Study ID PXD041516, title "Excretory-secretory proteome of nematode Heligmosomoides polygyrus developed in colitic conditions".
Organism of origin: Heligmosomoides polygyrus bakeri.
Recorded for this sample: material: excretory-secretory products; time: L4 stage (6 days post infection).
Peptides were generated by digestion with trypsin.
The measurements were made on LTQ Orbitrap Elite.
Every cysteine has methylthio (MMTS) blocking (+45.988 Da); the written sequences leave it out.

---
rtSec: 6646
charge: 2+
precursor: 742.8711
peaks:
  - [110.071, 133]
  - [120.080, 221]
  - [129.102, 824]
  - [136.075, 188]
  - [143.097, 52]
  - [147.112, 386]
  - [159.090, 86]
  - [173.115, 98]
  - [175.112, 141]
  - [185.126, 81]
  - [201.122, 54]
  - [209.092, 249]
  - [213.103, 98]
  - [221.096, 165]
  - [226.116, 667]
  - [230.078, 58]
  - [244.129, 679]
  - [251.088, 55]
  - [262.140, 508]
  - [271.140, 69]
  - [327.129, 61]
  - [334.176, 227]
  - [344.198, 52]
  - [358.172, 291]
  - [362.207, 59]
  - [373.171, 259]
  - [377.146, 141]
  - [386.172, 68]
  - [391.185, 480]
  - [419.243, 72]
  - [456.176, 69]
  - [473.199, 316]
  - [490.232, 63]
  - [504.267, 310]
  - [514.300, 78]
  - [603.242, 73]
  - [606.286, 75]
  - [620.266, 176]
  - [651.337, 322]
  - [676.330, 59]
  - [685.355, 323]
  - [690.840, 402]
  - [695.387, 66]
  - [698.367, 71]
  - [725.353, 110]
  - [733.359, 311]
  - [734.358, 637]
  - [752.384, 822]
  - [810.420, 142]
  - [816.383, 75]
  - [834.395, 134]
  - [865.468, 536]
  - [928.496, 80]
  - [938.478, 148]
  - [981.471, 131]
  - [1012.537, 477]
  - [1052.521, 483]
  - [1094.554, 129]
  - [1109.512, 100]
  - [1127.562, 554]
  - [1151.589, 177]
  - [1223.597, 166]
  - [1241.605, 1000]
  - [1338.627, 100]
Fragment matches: 147.112 (y1+ +K), 262.140 (y2+ +D), 391.185 (y3+ +E), 504.267 (y4+ +I), 651.337 (y5+ +F), 752.384 (y6+ +T), 865.468 (y7+ +I), 1012.537 (y8+ +F), 1127.562 (y9+ +D), 1241.605 (y10+ +N), 685.355 (y11++ +K), 244.129 (b2+ +DK), 358.172 (b3+ +N), 473.199 (b4+ +D), 620.266 (b5+ +F), 733.359 (b6+ +I), 834.395 (b7+ +T), 981.471 (b8+ +F), 1094.554 (b9+ +I), 1223.597 (b10+ +E), 1338.627 (b11+ +D), 129.102 (y1-H2O+), 373.171 (y3-H2O+), 226.116 (b2-H2O+), 456.176 (b4-NH3+), 603.242 (b5-NH3+), 816.383 (b7-H2O+), 734.358 (parent-NH3++), 230.078 (internal-ND), 344.198 (internal-FIT-H2O), 362.207 (internal-FIT), 377.146 (internal-NDF), 490.232 (internal-NDFI), 120.080 (imm F)
Leading candidate: DKNDFITFIEDK (confidence 90%)
PTMs: none | Chemical formula: C67H101N15O23 | Calculated monoisotopic mass: 1483.7195 Da | Precursor mass error: +5.5 ppm | Explained intensity: 74% | Bond coverage: 11 of 11 | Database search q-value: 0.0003 | Source protein: Thioredoxin domain-containing protein (HPBE_LOCUS12334, A0A183FVI4) | Protein positions: 68-79 | Neutral mass: 1483.728 Da | Residues whose order the peaks leave open: none